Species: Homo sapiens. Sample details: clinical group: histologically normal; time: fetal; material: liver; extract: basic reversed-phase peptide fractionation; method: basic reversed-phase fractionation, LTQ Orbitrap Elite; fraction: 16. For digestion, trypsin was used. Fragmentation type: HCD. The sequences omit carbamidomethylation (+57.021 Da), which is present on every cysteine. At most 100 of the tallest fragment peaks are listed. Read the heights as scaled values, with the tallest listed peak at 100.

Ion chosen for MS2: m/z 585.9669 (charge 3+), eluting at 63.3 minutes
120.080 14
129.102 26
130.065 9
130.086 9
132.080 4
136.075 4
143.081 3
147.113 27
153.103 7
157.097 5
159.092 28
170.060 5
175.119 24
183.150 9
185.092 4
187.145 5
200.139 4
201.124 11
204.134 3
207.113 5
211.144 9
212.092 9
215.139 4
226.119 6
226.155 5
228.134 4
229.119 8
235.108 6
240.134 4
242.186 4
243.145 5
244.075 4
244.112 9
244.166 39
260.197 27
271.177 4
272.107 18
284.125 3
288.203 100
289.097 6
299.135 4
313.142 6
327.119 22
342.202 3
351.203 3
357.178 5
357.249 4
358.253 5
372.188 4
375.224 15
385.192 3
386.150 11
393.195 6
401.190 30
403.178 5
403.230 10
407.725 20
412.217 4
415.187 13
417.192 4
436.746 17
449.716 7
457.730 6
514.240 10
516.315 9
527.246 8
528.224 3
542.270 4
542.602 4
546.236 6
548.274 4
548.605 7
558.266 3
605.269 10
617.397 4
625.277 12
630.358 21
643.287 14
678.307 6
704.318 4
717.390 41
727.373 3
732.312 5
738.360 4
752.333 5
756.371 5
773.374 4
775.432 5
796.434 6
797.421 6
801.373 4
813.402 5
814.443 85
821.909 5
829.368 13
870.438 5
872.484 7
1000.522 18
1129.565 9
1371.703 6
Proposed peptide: (carb)-LPMNKEWPSNLDLR
Estimated probability: 99%
Runners-up: -
Theoretical neutral mass: 1754.8774 Da | Precursor mass error: +0.8 ppm | Intensity explained: 47% | From protein: Carbamoyl-phosphate synthase [ammonia], mitochondrial (CPS1, P31327) | Position in protein: 827-840 | Neutral mass: 1754.879 Da
Matched peaks:
a(1): 129.102
b(1): 157.097
imm. W: 159.092
y(1): 175.119
int PS: 185.092
int NL-CO: 200.139
int LD-CO: 201.124
a(2): 226.155
int NL: 228.134
int LD: 229.119
int NK: 243.145
y(2)-NH3: 271.177
y(2): 288.203
int PSN: 299.135
int LDL: 342.202
int NKE: 372.188
b(3): 385.192
y(3): 403.230
y(7)++: 407.725
int PSNL: 412.217
y(4): 516.315
int PSNLD: 527.246
int NKEW: 558.266
y(5): 630.358
y(6): 717.390
b(6)-H2O: 738.360
b(6): 756.371
y(7)-H2O: 796.434
y(7)-NH3: 797.421
y(7): 814.443
y(8): 1000.522
y(9): 1129.565
y(11): 1371.703